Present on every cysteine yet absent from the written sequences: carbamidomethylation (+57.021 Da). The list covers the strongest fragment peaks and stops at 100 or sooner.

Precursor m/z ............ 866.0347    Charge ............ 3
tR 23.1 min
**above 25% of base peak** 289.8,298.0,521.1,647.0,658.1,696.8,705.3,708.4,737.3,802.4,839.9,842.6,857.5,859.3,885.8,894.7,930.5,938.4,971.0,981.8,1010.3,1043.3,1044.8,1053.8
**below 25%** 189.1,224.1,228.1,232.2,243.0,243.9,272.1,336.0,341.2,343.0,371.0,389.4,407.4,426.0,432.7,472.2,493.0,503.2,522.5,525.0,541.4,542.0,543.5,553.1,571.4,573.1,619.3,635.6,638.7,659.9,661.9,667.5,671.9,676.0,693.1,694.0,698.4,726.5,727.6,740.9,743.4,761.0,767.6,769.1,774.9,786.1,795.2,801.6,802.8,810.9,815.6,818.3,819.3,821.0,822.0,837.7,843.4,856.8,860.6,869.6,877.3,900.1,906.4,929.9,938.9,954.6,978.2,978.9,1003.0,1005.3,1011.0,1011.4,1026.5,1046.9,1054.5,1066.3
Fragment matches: 571.4 = y5; 819.3 = y7; 906.4 = y8; 1043.3 = y9; 859.3 = y16^2+; 938.4 = y18^2+; 981.8 = y19^2+; 1010.3 = y20^2+; 1053.8 = y21^2+; 698.4 = b14^2+; 272.1 = b2-H2O
What it could be:
1. ECVTSGSSAN[Deamidated]GQTDSAHSFTTASHR - good
Modifications: deamidation on N10; Formula: C102H158N34O44S; Calculated monoisotopic mass: 2595.0892 Da; Explained intensity: 16%; Cleavages seen: 10 of 24; Precursor neutral mass: 2595.082 Da

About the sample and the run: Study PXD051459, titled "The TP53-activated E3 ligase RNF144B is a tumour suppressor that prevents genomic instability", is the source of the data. Sample organism: Mus musculus. The proteins were cleaved with trypsin. Spectra were acquired by HCD fragmentation; the instrument was Orbitrap Eclipse. Fragment m/z values are accurate only to about 0.5.